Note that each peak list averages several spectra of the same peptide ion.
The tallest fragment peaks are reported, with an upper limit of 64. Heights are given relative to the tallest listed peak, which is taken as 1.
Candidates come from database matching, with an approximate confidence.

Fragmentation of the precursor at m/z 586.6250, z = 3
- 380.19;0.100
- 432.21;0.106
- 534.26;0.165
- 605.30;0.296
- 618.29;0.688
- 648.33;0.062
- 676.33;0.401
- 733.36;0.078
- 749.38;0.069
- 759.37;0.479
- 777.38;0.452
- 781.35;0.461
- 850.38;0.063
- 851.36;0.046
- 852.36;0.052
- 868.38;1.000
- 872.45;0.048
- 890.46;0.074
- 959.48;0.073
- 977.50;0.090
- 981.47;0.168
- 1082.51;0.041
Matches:
1. PHEGLAATISYWQER | confident
Elemental formula: C79H116N22O24 | Order taken from the database: P1-L5, Q13-R15
Assignments:
- 380.19;0.100 (b8-H2O 2+)
- 432.21;0.106 (y3)
- 534.26;0.165 (b5)
- 605.30;0.296 (b6)
- 618.29;0.688 (y4)
- 648.33;0.062 (a7)
- 676.33;0.401 (b7)
- 733.36;0.078 (?)
- 749.38;0.069 (a8)
- 759.37;0.479 (b8-H2O)
- 777.38;0.452 (b8)
- 781.35;0.461 (y5)
- 850.38;0.063 (y6-H2O)
- 851.36;0.046 (y6-NH3)
- 852.36;0.052 (?)
- 868.38;1.000 (y6)
- 872.45;0.048 (b9-H2O)
- 890.46;0.074 (b9)
- 959.48;0.073 (b10-H2O)
- 977.50;0.090 (b10)
- 981.47;0.168 (y7)
- 1082.51;0.041 (y8)

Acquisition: Source species: Zea mays. Spectra were acquired by CID fragmentation.